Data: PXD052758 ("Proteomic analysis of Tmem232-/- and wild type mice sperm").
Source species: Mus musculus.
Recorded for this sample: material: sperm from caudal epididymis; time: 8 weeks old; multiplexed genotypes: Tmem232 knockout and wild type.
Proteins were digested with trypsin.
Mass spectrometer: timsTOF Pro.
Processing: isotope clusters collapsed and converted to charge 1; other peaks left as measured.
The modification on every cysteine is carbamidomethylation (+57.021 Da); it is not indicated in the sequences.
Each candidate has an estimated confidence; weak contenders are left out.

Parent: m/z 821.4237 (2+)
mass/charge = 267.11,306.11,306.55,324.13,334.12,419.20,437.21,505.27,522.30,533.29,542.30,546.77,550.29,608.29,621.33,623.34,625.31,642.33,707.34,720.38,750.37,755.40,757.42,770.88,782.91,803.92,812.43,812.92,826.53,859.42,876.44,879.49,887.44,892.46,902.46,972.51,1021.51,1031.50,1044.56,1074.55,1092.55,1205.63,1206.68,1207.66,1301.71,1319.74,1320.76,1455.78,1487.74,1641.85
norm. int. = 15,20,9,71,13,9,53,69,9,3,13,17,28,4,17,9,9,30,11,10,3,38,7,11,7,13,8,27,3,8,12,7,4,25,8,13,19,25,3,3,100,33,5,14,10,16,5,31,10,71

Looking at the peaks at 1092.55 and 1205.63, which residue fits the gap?
Gap of 113.08 observed, consistent with residue mass 113.08 for leucine or isoleucine (L/I).

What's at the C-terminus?
Arginine, symbol R.

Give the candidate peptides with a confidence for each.
ADHLLAEHLHTQTR (prob. 0.99)

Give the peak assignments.
1092.55 is y9, 324.13 is b3, 505.27 is y4, 437.21 is b4, 755.40 is y6, 1205.63 is y10, 1455.78 is y12, 642.33 is y5, 550.29 is b5, 892.46 is y7, 306.11 is b3-H2O, 1021.51 is y8, 546.77 is y9++, 621.33 is b6, 267.11 is int(EH), 522.30 is a5, 419.20 is b4-H2O, 887.44 is b8, 750.37 is b7, 1074.55 is y9-H2O

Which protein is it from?
RIB43A-like with coiled-coils protein 2 (Ribc2, Q9D4Q1), residues 175 to 188.